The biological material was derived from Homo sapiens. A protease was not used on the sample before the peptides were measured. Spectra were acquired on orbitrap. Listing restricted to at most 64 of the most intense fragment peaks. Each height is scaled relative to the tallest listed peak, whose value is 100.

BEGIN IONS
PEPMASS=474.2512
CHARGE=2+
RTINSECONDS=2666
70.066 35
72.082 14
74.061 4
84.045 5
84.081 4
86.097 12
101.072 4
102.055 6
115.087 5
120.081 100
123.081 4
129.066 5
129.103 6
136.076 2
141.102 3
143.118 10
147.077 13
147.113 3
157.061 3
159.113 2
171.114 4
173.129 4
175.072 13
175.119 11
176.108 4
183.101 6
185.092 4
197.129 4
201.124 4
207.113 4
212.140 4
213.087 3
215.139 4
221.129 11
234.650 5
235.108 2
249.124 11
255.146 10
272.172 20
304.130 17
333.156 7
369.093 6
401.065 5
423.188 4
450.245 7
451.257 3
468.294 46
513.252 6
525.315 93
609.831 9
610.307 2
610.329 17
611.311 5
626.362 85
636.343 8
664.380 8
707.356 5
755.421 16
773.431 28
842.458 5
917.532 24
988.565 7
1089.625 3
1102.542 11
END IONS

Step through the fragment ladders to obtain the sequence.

The neutral mass of the precursor (m/z 474.2512, 2+) is 946.488 Da.

y series (read from the C-terminus; start 19.018, water plus a proton):
y1 175.119: +156.101 = R
y2 272.172: +97.053 = P
y4 468.294: +196.122 = a gap consistent with P + V
y5 525.315: +57.021 = G
y6 626.362: +101.047 = T
y7 773.431: +147.069 = F
Last y ion to whole peptide (MH+): 174.06 = a gap consistent with A + C, or S + S

b series, N-terminal residue first, counted from a proton (1.007):
b2 175.072: +174.065 = a gap consistent with A + C, or S + S
b4 423.188: +248.116 = a gap consistent with F + T

Putting the steps together: [174.065 Da]FTG[196.122 Da]PR. This is not a full sequence.

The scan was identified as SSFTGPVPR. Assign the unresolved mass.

- SS: calculated 174.064, observed 174.065
- PV: calculated 196.121, observed 196.122
Its calculated mass is 946.487 Da, and the precursor gives 946.488.

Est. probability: 99%
What each peak is:
175.119 → y1
272.172 → y2
468.294 → y4
234.650 → y4^2
525.315 → y5
626.362 → y6
773.431 → y7
175.072 → b2
423.188 → b4
255.146 → y2-17
755.421 → y7-18
842.458 → y8-18
157.061 → b2-18
304.130 → b3-18
147.077 → a2
197.129 → internal PV
207.113 → internal SF-28
221.129 → internal FT-28
235.108 → internal SF
249.124 → internal FT
70.066 → immonium P
72.082 → immonium V
74.061 → immonium T
120.081 → immonium F